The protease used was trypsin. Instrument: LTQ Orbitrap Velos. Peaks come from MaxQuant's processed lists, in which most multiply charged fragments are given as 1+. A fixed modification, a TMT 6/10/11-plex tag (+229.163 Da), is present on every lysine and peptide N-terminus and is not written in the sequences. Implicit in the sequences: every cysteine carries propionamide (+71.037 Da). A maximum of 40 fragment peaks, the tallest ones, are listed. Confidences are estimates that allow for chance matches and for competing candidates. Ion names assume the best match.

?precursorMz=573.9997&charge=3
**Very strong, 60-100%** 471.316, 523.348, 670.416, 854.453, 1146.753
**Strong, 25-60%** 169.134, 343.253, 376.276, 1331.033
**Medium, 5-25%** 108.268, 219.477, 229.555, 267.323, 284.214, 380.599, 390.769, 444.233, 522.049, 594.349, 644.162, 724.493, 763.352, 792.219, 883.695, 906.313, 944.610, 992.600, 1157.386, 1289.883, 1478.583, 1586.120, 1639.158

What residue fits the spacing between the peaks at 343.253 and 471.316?
The two peaks differ by 128.063; this matches glutamine (Q), residue mass 128.059.

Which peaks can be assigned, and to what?
670.42 y3
854.45 b6
523.35 y2
471.32 b2
376.28 y1
343.25 b1

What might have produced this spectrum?
IQPNDGPVFFK [99%]

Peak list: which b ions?
b1, b2 and b6.

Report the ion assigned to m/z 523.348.
mz=523.348; ion=y2; description=the last 2 residues (FK), charge 1+

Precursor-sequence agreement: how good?
With a calculated m/z of 573.9993, the error comes to +0.7 ppm.